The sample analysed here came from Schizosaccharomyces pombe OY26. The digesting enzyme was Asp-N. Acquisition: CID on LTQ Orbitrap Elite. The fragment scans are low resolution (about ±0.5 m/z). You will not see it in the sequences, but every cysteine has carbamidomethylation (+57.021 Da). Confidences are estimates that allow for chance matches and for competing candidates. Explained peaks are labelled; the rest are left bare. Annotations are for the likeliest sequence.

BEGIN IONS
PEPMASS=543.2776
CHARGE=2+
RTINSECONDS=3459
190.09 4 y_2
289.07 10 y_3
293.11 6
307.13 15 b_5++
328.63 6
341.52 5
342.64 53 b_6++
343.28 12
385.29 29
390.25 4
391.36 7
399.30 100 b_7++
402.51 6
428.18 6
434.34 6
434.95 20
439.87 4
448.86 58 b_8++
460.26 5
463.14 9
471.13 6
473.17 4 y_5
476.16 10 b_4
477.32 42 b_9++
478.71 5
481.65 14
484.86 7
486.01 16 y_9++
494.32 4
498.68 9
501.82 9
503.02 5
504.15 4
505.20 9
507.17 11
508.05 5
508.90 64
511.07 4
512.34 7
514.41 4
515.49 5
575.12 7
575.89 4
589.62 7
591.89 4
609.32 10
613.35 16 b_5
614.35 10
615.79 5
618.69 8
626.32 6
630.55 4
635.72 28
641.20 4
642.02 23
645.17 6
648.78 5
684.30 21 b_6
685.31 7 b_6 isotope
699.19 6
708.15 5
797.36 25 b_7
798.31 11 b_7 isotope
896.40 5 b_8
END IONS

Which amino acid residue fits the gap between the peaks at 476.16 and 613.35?
It works out to 137.19, which fits histidine (H) (residue mass 137.06).

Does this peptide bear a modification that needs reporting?
No reportable modification.

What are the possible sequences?
DRGFHALVGN (prob. 0.99)